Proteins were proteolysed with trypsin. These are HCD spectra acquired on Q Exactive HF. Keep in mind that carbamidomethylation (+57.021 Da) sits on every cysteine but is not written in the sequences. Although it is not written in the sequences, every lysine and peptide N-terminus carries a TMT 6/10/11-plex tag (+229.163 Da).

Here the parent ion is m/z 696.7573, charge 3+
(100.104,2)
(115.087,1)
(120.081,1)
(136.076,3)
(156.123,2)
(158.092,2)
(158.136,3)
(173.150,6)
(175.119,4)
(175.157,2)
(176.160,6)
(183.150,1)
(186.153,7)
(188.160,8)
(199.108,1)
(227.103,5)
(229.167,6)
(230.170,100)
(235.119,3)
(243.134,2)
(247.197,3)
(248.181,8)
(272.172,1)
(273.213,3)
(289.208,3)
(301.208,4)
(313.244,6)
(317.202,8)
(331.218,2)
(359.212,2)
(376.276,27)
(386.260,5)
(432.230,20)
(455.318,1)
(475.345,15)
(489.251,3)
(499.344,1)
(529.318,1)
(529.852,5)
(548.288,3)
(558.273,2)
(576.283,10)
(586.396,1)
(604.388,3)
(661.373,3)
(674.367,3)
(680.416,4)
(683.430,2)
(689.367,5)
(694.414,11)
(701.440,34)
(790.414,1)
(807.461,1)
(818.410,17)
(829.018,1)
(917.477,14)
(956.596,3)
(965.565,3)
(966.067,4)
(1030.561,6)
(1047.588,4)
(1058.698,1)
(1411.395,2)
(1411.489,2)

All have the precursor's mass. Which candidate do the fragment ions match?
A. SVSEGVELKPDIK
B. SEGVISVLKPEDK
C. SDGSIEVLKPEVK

C, SDGSIEVLKPEVK.

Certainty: 99%
Marked peaks: {"230.170": "tag ion", "701.440": "y4", "376.276": "y1", "432.230": "b2", "818.410": "b6", "475.345": "y2", "917.477": "b7", "694.414": "b9++", "576.283": "b4", "317.202": "b1", "1030.561": "b8", "689.367": "b5", "529.852": "y5++", "227.103": "int. PE", "661.373": "a5", "489.251": "b3", "604.388": "y3", "548.288": "a4", "289.208": "a1", "243.134": "int. IE", "558.273": "b4-H2O", "683.430": "y4-H2O", "1058.698": "y5", "586.396": "y6++", "455.318": "int. KP", "790.414": "a6", "807.461": "b11++", "829.018": "y11++", "199.108": "int. PE-CO"}